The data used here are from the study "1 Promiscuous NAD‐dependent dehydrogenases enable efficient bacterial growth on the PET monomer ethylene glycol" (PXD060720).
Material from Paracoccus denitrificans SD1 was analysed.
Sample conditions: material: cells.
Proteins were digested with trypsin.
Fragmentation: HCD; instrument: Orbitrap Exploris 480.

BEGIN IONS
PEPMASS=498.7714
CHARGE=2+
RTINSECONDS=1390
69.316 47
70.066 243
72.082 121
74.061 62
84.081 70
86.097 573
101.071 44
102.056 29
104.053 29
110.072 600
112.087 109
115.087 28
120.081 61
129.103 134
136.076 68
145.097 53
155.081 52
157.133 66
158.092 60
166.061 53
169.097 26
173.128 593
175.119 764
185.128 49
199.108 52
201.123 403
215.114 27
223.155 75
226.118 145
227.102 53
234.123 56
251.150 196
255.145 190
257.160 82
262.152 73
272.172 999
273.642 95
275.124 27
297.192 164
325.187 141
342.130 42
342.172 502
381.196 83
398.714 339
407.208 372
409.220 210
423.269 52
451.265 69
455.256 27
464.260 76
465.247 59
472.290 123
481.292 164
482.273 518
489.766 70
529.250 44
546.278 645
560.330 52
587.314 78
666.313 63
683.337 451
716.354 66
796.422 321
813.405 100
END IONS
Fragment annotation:
175.119	y1 +R
262.152	y2 +S
409.220	y3 +F
546.278	y4 +H
273.642	y4++
683.337	y5 +H
342.172	y5++
796.422	y6 +L
398.714	y6++
455.256	y7++ +I
201.123	b2 +SI
451.265	b4 +LH
158.092	y1-NH3
529.250	y4-NH3
666.313	y5-NH3
173.128	a2
423.269	a4
489.766	prec-H2O++
223.155	internal LH-CO
251.150	internal LH
275.124	internal HH
86.097	Imm-L/I
110.072	Imm-H
112.087	Imm-R-NH3
120.081	Imm-F
Best hit: SILHHFSR
Confidence in the match: 99%
Next best: none found
Mods: none; Molecular formula: C45H69N15O11; Calculated monoisotopic mass: 995.5301 Da; Precursor mass error: -1.9 ppm; Cleavages seen: 7 of 7; Species: Paracoccus denitrificans; Neutral mass: 995.528 Da; Residues the ladder does not order: none